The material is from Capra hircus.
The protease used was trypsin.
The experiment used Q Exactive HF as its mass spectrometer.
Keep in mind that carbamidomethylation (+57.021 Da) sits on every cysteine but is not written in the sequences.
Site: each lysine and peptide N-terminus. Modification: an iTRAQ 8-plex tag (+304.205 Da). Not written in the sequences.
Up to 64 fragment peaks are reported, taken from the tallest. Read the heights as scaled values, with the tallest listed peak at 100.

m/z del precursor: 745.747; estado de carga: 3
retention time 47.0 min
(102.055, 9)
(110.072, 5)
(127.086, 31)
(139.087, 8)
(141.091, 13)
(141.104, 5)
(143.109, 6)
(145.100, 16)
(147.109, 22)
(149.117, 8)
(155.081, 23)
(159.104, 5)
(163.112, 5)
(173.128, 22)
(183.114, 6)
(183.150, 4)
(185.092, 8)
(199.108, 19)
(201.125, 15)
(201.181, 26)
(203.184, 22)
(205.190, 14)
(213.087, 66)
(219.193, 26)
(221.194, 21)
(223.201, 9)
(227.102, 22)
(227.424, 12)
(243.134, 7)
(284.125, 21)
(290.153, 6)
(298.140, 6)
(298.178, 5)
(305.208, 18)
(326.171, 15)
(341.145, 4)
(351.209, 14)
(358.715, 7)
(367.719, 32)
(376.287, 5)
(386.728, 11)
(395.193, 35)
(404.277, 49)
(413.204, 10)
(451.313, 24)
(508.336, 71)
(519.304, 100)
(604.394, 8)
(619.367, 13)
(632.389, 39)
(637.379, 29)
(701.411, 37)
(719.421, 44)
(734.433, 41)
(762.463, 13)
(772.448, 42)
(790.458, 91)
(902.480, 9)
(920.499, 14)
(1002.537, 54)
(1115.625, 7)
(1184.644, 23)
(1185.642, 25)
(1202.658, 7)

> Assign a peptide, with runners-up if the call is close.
{"VDISAPDLSLEGPEGK": 0.99}

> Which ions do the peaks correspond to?
102.06: imm E; 127.09: GP-CO internal; 155.08: GP internal; 185.09: PD-CO internal; 199.11: PE-CO internal; 213.09: PD internal; 227.10: PE internal; 243.13: LE internal; 284.13: APD internal; 326.17: PDL internal; 341.15: GPEG internal; 358.72: y4-H2O^2+; 367.72: y4^2+; 376.29: a1; 404.28: b1; 413.20: PDLS internal; 451.31: y1; 508.34: y2; 519.30: b2; 604.39: a3; 619.37: y3-H2O; 632.39: b3; 637.38: y3; 701.41: b4-H2O; 719.42: b4; 734.43: y4; 762.46: a5; 772.45: b5-H2O; 790.46: b5; 902.48: y6-H2O; 920.50: y6; 1002.54: b7; 1115.63: b8; 1184.64: b9-H2O; 1185.64: b9-H2O isotope; 1202.66: b9

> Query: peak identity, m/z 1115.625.
m/z 1115.625 represents b8, namely the first 8 residues (VDISAPDL), charge 1+.

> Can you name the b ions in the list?
b1, b2, b3, b4, b5, b7, b8 and b9.

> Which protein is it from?
AHNAK nucleoprotein (AHNAK, A0A452EQJ4), residues 960 to 975; it is shared, with other genes numbering 1.